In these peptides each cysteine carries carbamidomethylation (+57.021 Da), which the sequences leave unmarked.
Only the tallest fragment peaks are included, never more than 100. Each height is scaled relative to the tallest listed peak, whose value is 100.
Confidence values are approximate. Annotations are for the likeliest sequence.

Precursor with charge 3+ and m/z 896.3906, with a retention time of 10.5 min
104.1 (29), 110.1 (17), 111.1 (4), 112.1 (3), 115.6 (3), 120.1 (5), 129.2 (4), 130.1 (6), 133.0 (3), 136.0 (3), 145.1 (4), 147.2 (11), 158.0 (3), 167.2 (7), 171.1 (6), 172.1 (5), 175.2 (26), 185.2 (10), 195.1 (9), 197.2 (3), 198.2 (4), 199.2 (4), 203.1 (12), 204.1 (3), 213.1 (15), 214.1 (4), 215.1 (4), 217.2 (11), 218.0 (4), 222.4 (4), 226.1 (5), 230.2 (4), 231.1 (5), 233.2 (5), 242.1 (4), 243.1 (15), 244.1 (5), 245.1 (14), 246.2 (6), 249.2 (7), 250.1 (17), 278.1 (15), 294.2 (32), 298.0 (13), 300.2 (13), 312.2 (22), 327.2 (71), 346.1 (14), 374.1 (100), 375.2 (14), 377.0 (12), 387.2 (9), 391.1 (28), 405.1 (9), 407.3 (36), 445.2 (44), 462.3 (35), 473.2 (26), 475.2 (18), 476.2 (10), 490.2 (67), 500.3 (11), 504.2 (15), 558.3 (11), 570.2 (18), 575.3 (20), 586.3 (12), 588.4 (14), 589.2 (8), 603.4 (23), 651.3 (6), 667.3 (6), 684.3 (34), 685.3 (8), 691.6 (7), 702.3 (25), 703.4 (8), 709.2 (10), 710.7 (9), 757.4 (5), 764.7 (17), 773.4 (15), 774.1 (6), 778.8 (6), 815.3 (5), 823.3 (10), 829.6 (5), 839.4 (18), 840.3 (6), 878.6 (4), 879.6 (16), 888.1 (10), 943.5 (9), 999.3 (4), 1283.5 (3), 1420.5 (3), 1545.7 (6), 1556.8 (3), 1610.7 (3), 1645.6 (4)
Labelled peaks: 175.2 y1; 312.2 y2; 475.2 y3; 588.4 y4; 702.3 y5; 839.4 y6; 500.3 y7++; 1545.7 y11; 773.4 y11++; 823.3 y12++; 879.6 y13++; 943.5 y14++; 243.1 b2; 374.1 b3; 473.2 b4; 158.0 y1-NH3; 294.2 y2-H2O; 684.3 y5-H2O; 226.1 b2-NH3; 215.1 a2; 346.1 a3; 445.2 a4; 104.1 M immonium; 110.1 H immonium; 136.0 Y immonium; 375.2 b3 isotope; 685.3 y5-H2O isotope; 703.4 y5 isotope; 840.3 y6 isotope
Top candidate: [-17.0265]-QMMVASGNQLVECQECHNLYHR
How sure: 99%
Alternative assignments: none found
Modifications: cyclisation to pyroglutamate on the N-terminus; Chemical formula: C110H171N35O36S4; Monoisotopic mass: 2686.1509 Da; Mass error: -0.3 ppm; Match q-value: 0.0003; Neutral mass: 2686.150 Da; Order not shown by the fragments: Q1-M2, A5-N8, E12-E15

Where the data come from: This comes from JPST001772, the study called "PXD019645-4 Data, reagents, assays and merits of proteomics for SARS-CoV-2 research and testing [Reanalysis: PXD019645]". The protein sample was treated with trypsin for digestion. MS instrument: Orbitrap Fusion Lumos. Fragment tolerance: 0.5 m/z.